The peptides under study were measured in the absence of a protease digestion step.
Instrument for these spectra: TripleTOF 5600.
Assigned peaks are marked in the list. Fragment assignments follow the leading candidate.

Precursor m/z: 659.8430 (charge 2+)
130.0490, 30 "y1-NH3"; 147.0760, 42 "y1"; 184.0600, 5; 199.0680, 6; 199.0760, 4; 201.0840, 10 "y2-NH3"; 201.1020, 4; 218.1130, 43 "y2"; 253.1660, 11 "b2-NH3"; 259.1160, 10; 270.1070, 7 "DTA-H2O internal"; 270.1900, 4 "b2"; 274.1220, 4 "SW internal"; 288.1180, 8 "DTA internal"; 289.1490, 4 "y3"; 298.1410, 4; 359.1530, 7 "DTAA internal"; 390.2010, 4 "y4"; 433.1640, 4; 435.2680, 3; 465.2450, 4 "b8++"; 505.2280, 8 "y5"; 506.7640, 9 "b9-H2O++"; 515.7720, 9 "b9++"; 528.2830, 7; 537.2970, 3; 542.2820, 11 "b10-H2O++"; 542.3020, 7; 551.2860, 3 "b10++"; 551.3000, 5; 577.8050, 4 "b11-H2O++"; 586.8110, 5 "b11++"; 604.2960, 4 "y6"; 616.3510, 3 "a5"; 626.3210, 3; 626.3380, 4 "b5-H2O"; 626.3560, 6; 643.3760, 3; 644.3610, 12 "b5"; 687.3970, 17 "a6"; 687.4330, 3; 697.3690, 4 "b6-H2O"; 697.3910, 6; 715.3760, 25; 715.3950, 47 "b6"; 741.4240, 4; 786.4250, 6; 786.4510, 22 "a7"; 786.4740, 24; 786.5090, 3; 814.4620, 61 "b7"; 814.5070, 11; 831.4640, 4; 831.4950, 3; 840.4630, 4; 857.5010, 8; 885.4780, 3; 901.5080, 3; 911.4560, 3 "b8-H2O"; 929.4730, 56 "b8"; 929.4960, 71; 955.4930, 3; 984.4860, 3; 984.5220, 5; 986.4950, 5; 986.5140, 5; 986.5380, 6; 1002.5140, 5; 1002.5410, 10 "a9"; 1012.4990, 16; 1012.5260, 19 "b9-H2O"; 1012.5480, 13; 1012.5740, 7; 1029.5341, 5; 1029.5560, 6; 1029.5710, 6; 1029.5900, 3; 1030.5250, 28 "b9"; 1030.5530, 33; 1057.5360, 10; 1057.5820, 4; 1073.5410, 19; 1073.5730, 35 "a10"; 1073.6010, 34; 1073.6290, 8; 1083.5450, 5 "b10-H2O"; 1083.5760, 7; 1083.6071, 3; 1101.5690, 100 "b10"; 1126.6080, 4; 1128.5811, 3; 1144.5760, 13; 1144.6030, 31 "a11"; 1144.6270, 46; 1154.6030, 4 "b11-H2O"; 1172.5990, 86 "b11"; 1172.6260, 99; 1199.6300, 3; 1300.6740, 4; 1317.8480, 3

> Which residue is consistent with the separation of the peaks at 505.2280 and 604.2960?
Measured gap 99.0680 versus residue mass 99.0684: a match to valine (V).

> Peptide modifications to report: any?
None.

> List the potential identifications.
LRSWTAVDTAAQ (high)

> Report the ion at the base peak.
You are looking at b10 at m/z 1101.5690, which corresponds to the first 10 residues (LRSWTAVDTA), charge 1+.

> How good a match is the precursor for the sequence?
The m/z calculates to 659.8411, so the error is +2.8 ppm.

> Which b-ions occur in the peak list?
b2, b5, b6, b7, b8, b9, b10 and b11.

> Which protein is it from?
HLA class I histocompatibility antigen, alpha chain E (HLA-E, P13747), residues 151 to 162.